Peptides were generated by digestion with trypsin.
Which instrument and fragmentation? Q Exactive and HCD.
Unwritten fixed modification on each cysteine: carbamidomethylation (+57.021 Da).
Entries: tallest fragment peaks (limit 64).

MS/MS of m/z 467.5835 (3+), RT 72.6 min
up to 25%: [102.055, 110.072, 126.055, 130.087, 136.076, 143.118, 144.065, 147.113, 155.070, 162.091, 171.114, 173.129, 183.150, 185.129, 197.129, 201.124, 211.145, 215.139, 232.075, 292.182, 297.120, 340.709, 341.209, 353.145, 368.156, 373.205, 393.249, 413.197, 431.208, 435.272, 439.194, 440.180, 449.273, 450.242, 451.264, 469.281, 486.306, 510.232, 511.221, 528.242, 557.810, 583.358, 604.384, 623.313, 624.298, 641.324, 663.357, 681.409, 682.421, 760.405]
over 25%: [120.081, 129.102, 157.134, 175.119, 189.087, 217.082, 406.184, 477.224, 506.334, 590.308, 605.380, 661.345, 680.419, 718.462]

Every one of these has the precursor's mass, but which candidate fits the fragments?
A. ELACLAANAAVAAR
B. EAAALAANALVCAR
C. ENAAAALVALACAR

C: ENAAAALVALACAR.

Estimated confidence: confident
Interpreted peaks:
477.224 y4
661.345 y6
590.308 y5
175.119 y1
406.184 y3
528.242 b6
510.232 b6-H2O
641.324 b7
760.405 y7
439.194 b5-H2O
511.221 b6-NH3
624.298 b7-NH3
440.180 b5-NH3
623.313 b7-H2O
368.156 b4-H2O
297.120 b3-H2O
102.055 a1